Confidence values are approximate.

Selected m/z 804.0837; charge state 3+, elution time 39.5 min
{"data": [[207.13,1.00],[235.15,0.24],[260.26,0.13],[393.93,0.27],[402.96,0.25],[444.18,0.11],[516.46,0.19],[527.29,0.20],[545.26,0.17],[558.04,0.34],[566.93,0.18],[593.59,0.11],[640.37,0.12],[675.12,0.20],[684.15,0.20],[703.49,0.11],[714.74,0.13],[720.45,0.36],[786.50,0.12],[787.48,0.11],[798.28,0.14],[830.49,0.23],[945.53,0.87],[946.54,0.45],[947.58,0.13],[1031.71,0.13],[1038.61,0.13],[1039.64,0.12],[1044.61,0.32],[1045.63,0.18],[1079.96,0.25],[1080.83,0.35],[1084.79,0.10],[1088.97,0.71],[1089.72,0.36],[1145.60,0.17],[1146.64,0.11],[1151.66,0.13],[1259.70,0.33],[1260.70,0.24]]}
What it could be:
#1 SFPVLHQQTINTVDNNNDLIK: highly likely
Calculated monoisotopic mass: 2409.2288 Da | Mass error: +0.2 ppm | Bond coverage: 8 of 20 | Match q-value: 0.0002 | Protein: Sulfatase (Ccel_3382, B8I1N5) | Residues whose order the peaks leave open: S1-F2, P3-T9, N15-L19, I20-K21
Interpreted peaks: a2 at 207.13 | b2 at 235.15 | y2 at 260.26 | b12-H2O^2+ at 675.12 | b12^2+ at 684.15 | precursor-H2O^3+ at 798.28 | y7 at 830.49 | y8 at 945.53 | y8 iso1 at 946.54 | b9 at 1038.61 | y9 at 1044.61 | y9 iso1 at 1045.63 | y19^2+ at 1088.97 | y10 at 1145.60 | y10 iso1 at 1146.64 | b10 at 1151.66 | y11 at 1259.70 | y11 iso1 at 1260.70

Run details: Conditions of this sample: organism: Ruminiclostridium cellulolyticum + Desulfovibrio vulgaris + Methanospirillum hungatei + Methanosaeta concilii; strain: H10 + Hildenborough + JF-1 + GP6; material: cells (quad-culture cell pellet); medium: modified VM medium with 10 g/L cellulose. Enzyme: trypsin. Fragmentation: HCD; instrument: LTQ Orbitrap Elite. Fragment tolerance: 0.5 m/z.